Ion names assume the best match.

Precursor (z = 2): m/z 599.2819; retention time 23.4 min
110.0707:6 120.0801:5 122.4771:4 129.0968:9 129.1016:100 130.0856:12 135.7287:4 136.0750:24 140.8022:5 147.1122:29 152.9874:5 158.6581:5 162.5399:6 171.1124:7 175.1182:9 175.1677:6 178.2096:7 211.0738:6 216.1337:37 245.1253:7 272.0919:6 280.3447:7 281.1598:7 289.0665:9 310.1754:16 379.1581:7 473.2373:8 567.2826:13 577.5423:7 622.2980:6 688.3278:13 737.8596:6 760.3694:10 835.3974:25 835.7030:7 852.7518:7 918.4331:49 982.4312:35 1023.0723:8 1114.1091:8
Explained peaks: 147.1122 (y1), 310.1754 (y2), 473.2373 (y3), 688.3278 (y5), 835.3974 (y6), 982.4312 (y7), 216.1337 (b2), 129.1016 (y1-H2O), 130.0856 (y1-NH3), 918.4331 (y7-CH4SO), 567.2826 (precursor-CH4SO^2), 379.1581 (internal SQY), 120.0801 (imm(F)), 136.0750 (imm(Y))
Interpretation: SKM(+15.99)FSQYYK
Estimated confidence: 0.99
Other contenders: none found
Modified residues: oxidation on M3 | Elemental formula: C55H80N12O16S | Theoretical neutral mass: 1196.5536 Da | Share of listed intensity explained: 68% | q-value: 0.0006 | Source protein: Hypothetical lipoprotein (Fjoh_4967, A5FA05) | Organism: Flavobacterium johnsoniae

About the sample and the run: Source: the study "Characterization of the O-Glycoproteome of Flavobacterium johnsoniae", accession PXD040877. Species: Flavobacterium johnsoniae UW101. Cells fractionated into membrane, soluble and culture fluid; SDS-PAGE, 12 gel bands excised, in-gel trypsin digestion; label-free LC-MS/MS on Orbitrap Fusion Lumos. Sample details: strain: UW101; extract: SDS-PAGE gel bands, trypsin digest. For digestion, trypsin was used. The data come from Orbitrap Fusion Lumos.